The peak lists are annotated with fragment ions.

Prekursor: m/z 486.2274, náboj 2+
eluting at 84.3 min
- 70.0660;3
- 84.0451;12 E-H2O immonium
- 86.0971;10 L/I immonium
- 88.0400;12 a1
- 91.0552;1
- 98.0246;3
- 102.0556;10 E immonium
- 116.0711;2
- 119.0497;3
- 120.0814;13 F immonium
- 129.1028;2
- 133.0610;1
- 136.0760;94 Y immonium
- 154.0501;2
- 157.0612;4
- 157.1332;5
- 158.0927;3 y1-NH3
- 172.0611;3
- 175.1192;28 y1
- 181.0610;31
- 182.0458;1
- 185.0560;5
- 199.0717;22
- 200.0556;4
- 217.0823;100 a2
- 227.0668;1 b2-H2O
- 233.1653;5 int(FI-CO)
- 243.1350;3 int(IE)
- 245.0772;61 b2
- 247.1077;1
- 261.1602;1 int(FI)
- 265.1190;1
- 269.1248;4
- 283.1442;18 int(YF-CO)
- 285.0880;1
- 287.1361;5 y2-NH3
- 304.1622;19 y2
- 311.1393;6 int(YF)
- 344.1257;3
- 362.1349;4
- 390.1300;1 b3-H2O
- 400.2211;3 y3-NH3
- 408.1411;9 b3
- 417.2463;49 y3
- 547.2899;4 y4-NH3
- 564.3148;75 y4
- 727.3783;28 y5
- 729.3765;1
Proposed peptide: DEYFIER (confident, 99%)
PTMs: none
Formula: C44H62N10O15
Calculated mass: 970.4396 Da
Precursor mass error: +0.7 ppm
Share of listed intensity explained: 84%
Backbone bonds with an ion: 5 of 6
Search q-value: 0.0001
Protein: Citrate synthase (gltA, P56062)
Precursor neutral mass: 970.440 Da

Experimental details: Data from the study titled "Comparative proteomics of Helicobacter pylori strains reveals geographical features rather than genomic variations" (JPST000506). Recorded for this sample: organism: Helicobacter pylori. Peptides were generated by digestion with trypsin.